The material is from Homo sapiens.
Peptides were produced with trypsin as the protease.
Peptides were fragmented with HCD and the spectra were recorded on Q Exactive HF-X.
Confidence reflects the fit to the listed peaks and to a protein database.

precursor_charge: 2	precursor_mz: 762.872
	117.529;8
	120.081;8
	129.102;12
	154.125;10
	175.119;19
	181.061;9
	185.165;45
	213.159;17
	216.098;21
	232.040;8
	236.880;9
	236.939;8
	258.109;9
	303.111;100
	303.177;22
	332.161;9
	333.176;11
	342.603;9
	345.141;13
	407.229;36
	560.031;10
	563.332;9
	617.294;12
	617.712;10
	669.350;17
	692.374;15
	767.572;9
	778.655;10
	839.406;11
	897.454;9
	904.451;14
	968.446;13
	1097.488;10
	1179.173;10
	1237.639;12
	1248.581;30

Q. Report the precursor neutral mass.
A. The expression (m/z − 1.00728) × 2 evaluates to 1523.729 Da.

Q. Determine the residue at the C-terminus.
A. Arginine [R].

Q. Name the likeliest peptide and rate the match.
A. LVSQEEM[Oxidation]EFIQR (confidence 99%)

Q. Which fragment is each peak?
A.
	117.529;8 [n/a]
	120.081;8 [F immonium]
	129.102;12 [n/a]
	154.125;10 [n/a]
	175.119;19 [y1]
	181.061;9 [n/a]
	185.165;45 [a2]
	213.159;17 [b2]
	216.098;21 [n/a]
	232.040;8 [n/a]
	236.880;9 [n/a]
	236.939;8 [n/a]
	258.109;9 [n/a]
	303.111;100 [n/a]
	303.177;22 [y2]
	332.161;9 [n/a]
	333.176;11 [n/a]
	342.603;9 [n/a]
	345.141;13 [int. SQE]
	407.229;36 [n/a]
	560.031;10 [n/a]
	563.332;9 [y4]
	617.294;12 [n/a]
	617.712;10 [n/a]
	669.350;17 [n/a]
	692.374;15 [y5]
	767.572;9 [n/a]
	778.655;10 [n/a]
	839.406;11 [y6]
	897.454;9 [n/a]
	904.451;14 [y7-CH4SO]
	968.446;13 [y7]
	1097.488;10 [y8]
	1179.173;10 [n/a]
	1237.639;12 [n/a]
	1248.581;30 [y10-CH4SO]